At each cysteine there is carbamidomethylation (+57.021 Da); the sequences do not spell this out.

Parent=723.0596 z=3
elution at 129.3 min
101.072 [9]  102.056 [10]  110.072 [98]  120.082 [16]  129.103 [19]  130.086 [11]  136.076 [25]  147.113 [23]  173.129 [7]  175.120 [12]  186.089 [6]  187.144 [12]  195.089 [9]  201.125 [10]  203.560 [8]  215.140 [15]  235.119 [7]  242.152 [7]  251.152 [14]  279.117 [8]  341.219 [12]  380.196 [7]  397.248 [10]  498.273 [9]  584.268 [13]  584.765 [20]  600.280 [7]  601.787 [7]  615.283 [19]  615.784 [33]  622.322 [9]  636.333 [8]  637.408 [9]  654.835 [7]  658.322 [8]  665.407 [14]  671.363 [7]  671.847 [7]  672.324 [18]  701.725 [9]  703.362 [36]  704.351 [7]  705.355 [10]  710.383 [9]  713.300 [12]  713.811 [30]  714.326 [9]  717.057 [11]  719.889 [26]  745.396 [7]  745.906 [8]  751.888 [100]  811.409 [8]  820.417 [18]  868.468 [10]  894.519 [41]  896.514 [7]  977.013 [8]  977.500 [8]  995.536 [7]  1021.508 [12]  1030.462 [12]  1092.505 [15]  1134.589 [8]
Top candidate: LTVTLHPPPTDSTLRPM(+15.99)FK
Est. probability: 90%
Modifications: oxidation on M17; Elemental formula: C98H159N25O28S; Calculated mass: 2166.1507 Da; Explained intensity: 50%; Cleavages seen: 7 of 18; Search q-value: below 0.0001; Protein: Titin (TTN, Q8WZ42); Protein positions: 32707-32725
Assigned peaks: 110.072 [imm. H], 120.082 [imm. F], 129.103 [y1-H2O], 130.086 [y1-NH3], 147.113 [y1], 173.129 [internal-TV-CO], 187.144 [a2], 201.125 [internal-TV], 215.140 [b2], 235.119 [internal-HP], 251.152 [internal-LH], 397.248 [b4-H2O], 498.273 [y8(2+)], 654.835 [y11(2+)], 671.363 [y12-CH4SO(2+)], 701.725 [p-CH4SO(3+)], 703.362 [y12(2+)], 717.057 [p-H2O(3+)], 719.889 [y13-CH4SO(2+)], 751.888 [y13(2+)], 811.409 [y14-H2O(2+)], 820.417 [y14(2+)], 977.013 [y17(2+)], 995.536 [y8]

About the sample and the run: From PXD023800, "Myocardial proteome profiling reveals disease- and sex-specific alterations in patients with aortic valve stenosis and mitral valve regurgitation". The analysed material came from Homo sapiens. Sample details: run type: pooled QC; method: Q Exactive HF-X, label-free data-dependent acquisition, unfractionated. Proteolysis: trypsin. Dissociation method: HCD.